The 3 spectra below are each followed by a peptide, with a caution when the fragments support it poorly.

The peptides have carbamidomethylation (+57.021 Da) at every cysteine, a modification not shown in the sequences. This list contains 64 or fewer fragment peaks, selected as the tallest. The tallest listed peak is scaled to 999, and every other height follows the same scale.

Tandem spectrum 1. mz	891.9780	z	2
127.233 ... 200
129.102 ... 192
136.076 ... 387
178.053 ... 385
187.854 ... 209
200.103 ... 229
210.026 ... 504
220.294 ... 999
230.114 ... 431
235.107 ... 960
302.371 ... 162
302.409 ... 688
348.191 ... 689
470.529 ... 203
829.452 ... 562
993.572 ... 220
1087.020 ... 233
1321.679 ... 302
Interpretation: AYLITDYLGGQDIIAR picked at isotope +1
Estimated probability: 0.85
PTMs: none
Calculated monoisotopic mass: 1780.9359 Da
Measured neutral mass: 1781.941 Da (M+1 peak)
Labelled peaks: 136.076 -> imm Y, 235.107 -> b2, 348.191 -> b3, 829.452 -> y8, 1321.679 -> y12

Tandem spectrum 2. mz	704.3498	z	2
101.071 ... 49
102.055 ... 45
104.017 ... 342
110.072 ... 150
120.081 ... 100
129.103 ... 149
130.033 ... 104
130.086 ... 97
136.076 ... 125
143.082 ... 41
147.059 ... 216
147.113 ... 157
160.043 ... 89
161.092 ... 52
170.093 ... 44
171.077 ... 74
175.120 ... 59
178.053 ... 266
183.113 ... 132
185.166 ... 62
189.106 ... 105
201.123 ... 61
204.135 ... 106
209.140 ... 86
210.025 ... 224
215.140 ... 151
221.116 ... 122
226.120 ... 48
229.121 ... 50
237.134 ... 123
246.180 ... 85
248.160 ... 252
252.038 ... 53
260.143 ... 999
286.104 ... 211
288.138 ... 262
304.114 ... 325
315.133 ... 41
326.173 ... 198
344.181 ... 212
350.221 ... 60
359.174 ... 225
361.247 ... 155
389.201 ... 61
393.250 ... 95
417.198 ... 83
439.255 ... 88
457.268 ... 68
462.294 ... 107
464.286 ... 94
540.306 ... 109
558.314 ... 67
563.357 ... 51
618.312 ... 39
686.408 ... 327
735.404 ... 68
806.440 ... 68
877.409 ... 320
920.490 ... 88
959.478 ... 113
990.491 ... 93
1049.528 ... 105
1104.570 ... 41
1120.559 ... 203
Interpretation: STDLICVEEGVGK picked at isotope +1
Estimated probability: 0.99
PTMs: only the fixed ones
Calculated monoisotopic mass: 1405.6759 Da
Measured neutral mass: 1406.685 Da (M+1 peak)
Labelled peaks: 102.055 -> imm E, 129.103 -> y1-18, 130.086 -> y1-17, 147.113 -> y1, 161.092 -> a2, 171.077 -> b2-18, 204.135 -> y2, 286.104 -> b3-18, 304.114 -> b3, 389.201 -> a4, 417.198 -> b4, 618.312 -> y6, 877.409 -> y8, 990.491 -> y9

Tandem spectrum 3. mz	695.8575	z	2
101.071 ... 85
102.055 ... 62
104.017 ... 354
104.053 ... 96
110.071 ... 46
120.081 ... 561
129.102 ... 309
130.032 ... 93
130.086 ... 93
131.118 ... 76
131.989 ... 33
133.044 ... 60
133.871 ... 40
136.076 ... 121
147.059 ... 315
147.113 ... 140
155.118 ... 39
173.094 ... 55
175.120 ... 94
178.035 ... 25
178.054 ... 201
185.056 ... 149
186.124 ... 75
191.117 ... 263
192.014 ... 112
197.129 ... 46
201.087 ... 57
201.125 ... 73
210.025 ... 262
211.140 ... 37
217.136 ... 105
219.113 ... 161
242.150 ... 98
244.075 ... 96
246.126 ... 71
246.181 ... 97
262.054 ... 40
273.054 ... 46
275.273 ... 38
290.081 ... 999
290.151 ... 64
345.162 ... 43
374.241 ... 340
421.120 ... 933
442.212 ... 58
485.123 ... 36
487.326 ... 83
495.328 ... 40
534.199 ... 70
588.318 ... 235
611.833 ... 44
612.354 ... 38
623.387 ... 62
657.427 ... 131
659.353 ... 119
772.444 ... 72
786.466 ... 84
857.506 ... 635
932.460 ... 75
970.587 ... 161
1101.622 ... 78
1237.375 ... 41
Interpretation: unassigned
Measured neutral mass: 1389.700 Da

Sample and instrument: The proteins underwent trypsin digestion. The mass spectrometer used for acquisition was Orbitrap Fusion. The peak lists were processed by MaxQuant, which moves fragments of known charge to their 1+ m/z.